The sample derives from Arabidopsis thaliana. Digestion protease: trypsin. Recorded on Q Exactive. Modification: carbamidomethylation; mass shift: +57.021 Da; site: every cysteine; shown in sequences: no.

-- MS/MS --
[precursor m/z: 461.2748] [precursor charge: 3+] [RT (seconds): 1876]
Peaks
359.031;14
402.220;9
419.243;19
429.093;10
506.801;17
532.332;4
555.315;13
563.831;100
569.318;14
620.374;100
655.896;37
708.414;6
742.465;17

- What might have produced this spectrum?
  AAINNRPLLPFR
Chance of being right: 0.99

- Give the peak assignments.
  m/z 563.831: y9²⁺
m/z 620.374: y10²⁺
m/z 655.896: y11²⁺
m/z 419.243: y3
m/z 742.465: y6
m/z 555.315: y9-NH3²⁺
m/z 402.220: y3-NH3
m/z 532.332: y4

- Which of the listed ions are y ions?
  y3, y4, y6, y9, y10 and y11.

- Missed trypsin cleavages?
  Missed cleavages: none.